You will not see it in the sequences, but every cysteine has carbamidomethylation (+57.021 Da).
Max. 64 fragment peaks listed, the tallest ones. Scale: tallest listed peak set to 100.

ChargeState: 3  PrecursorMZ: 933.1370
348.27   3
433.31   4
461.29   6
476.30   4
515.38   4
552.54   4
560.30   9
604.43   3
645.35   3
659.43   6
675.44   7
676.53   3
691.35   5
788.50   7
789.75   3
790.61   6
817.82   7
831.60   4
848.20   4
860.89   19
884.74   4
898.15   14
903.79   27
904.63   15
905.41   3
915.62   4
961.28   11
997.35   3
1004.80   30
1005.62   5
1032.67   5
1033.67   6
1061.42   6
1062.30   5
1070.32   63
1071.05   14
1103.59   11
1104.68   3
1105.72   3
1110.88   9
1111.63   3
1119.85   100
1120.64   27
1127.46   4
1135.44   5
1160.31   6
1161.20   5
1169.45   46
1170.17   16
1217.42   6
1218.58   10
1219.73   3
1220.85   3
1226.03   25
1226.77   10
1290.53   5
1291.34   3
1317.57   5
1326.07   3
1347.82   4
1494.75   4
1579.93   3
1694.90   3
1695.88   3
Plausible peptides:
* FAELVVMSNPSKFEDAEDIAKESLK, 98%
Formula: C124H197N29O42S
Theoretical neutral mass: 2796.3892 Da
Intensity explained: 66%
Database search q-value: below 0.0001
Protein's organism: Staphylococcus aureus
Neutral mass: 2796.389 Da
Residues the ladder does not order: F1-A2, P10-K12, E17-D18, E22-K25
Assigned peaks: 348.27 = b3, 433.31 = a4, 461.29 = b4, 476.30 = y4, 560.30 = b5, 604.43 = y5, 659.43 = b6, 675.44 = y6, 676.53 = y6 13C, 788.50 = y7, 860.89 = y23+++, 903.79 = y16++, 961.28 = y17++, 1004.80 = y18++, 1032.67 = y9, 1070.32 = y19++, 1103.59 = y10, 1104.68 = y10 13C, 1110.88 = y20-H2O++ or y20-NH3++, 1119.85 = y20++, 1169.45 = y21++, 1218.58 = y11, 1219.73 = y11 13C, 1226.03 = b22++ or y22++, 1347.82 = y12, 1494.75 = y13, 1579.93 = b14, 1694.90 = b15, 1695.88 = b15 13C

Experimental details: The sample comes from Staphylococcus aureus subsp. aureus str. Newman. Experimental condition: strain: Newman; material: cells; medium: chemically defined medium without methionine; treatment: methionine addition after methionine deprivation; dose: 10 mM methionine; time: 240 min after methionine addition; method: Orbitrap Elite, label-free. Protease used: trypsin. Fragmentation = CID. The fragment scans are low resolution (about ±0.5 m/z).